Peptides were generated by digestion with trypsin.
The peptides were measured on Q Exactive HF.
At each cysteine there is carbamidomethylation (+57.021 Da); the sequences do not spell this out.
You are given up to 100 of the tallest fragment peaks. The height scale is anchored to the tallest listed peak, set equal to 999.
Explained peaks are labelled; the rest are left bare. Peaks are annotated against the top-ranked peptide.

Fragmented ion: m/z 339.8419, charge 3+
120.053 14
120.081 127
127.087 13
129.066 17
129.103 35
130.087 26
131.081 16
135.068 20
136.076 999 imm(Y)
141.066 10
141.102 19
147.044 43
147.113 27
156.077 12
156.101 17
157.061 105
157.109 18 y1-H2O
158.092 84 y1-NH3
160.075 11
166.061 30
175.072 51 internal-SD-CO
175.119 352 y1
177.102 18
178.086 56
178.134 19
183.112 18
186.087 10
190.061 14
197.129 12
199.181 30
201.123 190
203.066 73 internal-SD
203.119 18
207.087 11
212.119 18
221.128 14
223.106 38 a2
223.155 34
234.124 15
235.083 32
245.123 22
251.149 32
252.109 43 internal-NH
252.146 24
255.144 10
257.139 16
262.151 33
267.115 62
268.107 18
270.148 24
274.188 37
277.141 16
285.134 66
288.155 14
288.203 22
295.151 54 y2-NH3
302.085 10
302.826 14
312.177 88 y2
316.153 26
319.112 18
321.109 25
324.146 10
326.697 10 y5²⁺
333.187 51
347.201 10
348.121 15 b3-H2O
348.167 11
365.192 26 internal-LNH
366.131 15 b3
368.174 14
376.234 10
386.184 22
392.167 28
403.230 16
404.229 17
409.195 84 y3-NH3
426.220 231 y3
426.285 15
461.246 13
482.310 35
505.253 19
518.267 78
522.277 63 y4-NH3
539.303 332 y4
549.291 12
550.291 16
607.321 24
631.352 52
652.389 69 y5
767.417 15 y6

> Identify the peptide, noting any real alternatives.
YSDILNHR 99%
Likely co-fragmented peptide: TFHIGGAASR (3+, m/z 339.51): 262.15 y2, 333.19 y3, 386.18 b3, 461.25 y5, 518.27 y6, 631.35 y7